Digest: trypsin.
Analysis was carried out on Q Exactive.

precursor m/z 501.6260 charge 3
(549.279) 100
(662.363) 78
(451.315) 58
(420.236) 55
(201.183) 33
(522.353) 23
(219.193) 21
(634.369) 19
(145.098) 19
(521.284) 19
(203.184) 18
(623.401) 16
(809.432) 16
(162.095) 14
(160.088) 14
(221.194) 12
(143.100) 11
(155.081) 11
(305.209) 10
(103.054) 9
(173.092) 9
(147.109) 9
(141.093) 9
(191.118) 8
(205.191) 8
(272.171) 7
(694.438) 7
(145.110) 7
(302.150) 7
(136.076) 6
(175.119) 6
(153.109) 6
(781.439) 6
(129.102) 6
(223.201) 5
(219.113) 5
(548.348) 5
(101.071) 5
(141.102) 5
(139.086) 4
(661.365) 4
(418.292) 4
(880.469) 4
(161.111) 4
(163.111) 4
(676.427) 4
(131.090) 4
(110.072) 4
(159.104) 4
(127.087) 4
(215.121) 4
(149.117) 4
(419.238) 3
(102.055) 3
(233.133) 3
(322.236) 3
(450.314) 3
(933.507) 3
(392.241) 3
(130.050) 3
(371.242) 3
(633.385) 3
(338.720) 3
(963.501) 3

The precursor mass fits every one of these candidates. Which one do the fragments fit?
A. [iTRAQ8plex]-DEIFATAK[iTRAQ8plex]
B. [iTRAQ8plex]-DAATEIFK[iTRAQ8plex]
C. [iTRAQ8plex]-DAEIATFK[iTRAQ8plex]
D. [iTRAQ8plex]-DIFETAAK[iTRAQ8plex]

Option A: [iTRAQ8plex]-DEIFATAK[iTRAQ8plex]. The number of matched b and y ions is 9 for A, 2 for B, 2 for C and 5 for D.

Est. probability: 99%
Identified fragments: imm. E (102.055), int AT-CO (145.098), int AT-H2O (155.081), int AT (173.092), int FA-CO (191.118), int FA (219.113), cleaved tag (305.209), y4-H2O++ (338.720), a1 (392.241), b1 (420.236), y1 (451.315), a2 (521.284), y2 (522.353), b2 (549.279), y3 (623.401), a3 (634.369), b3 (662.363), y4-H2O (676.427), y4 (694.438), a4 (781.439), b4 (809.432), b5 (880.469), b6-H2O (963.501)